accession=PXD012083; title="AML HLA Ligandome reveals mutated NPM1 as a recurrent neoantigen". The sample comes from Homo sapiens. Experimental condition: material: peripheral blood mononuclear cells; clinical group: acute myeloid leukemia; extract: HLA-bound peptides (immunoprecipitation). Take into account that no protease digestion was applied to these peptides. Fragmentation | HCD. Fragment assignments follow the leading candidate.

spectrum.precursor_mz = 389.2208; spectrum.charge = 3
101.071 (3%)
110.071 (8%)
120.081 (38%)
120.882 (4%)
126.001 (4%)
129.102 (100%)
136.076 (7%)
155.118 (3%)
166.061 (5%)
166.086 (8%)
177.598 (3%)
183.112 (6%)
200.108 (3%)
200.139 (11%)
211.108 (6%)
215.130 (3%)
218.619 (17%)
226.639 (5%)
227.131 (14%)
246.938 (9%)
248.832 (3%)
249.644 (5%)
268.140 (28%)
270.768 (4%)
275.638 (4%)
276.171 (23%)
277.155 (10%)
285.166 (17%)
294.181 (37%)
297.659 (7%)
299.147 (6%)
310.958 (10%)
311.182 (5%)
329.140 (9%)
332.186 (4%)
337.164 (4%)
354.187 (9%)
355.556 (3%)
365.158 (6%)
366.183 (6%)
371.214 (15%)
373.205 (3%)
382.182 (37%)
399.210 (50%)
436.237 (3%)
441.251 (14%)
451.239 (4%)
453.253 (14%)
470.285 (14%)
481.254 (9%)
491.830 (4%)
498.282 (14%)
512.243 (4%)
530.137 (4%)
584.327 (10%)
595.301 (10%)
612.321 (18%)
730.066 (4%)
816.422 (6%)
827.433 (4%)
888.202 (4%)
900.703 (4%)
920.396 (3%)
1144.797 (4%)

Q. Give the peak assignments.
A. 166.09 y1+, 294.18 y2+, 441.25 y3+, 285.17 b2+, 399.21 b3+, 200.11 b3++, 498.28 b4+, 249.64 b4++, 612.32 b5+, 276.17 y2-H2O+, 277.16 y2-NH3+, 268.14 b2-NH3+, 382.18 b3-NH3+, 481.25 b4-NH3+, 595.30 b5-NH3+, 297.66 b5-H2O++, 101.07 a1+, 371.21 a3+, 470.29 a4+, 584.33 a5+, 120.08 immonium F

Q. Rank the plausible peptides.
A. QRNVNIFKF 0.98